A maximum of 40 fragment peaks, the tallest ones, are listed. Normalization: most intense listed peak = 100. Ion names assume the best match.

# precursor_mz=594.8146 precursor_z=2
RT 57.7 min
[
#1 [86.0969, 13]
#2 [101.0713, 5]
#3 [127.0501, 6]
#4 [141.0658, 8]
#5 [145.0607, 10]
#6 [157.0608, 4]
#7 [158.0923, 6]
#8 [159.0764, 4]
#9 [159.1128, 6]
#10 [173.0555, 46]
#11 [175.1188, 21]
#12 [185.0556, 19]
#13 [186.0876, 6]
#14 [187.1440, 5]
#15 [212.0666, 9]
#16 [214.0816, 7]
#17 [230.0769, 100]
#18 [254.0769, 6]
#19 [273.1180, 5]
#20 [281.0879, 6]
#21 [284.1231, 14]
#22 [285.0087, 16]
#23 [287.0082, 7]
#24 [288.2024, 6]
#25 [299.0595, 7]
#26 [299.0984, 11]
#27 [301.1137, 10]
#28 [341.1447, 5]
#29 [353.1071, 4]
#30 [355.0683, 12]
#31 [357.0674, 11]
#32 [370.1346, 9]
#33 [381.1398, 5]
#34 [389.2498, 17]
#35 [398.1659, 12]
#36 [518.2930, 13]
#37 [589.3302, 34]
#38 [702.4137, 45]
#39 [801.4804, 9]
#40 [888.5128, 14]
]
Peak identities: {"y1": 175.1188, "y2": 288.2024, "y3": 389.2498, "y4": 518.2930, "y5": 589.3302, "y6": 702.4137, "y7": 801.4804, "y8": 888.5128, "b2": 173.0555, "b3": 230.0769, "b4": 301.1137, "y1-NH3": 158.0923, "b3-H2O": 212.0666, "b5-H2O": 370.1346, "a2": 145.0607, "a4": 273.1180, "internal AS-H2O": 141.0658, "internal AS": 159.0764, "internal GGA": 186.0876, "imm(L/I)": 86.0969}
First choice: DGGASVLAETIR, firm
Molecular formula: C49H85N15O19; Mass error: +0.0 ppm; Bonds covered: 10 of 11; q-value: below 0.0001; Source protein: Lipoyl synthase (lipA, A0A0B6AIQ5); Position in protein: 116-127; Observed mass: 1187.615 Da

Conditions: The sample derives from Priestia megaterium NBRC 15308 = ATCC 14581. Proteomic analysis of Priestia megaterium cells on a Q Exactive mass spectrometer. Conditions of this sample: strain: NBRC 15308 (ATCC 14581). Protease for the digest: trypsin. Run on Q Exactive.